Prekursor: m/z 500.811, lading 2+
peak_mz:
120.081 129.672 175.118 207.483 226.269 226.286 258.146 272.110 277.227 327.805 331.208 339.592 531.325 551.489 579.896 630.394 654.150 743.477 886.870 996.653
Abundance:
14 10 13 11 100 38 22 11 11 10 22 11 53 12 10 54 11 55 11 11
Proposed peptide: KELVEKVR 98%
Chemical formula: C44H81N13O13; Calculated monoisotopic mass: 999.6077 Da; Cleavages seen: 4 of 7; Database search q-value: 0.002; Organism: Chlamydomonas reinhardtii; Observed mass: 999.607 Da
Peak labels: 175.118: y1 | 258.146: b2 | 531.325: y4 | 630.394: y5 | 743.477: y6

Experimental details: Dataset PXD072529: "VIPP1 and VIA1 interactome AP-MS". Species in the dataset: Synechocystis sp. PCC 6803 and Chlamydomonas reinhardtii. Sample details: extract: co-immunoprecipitation eluate, in-gel trypsin digest. Proteins were proteolysed with trypsin. Fragmentation was carried out by HCD.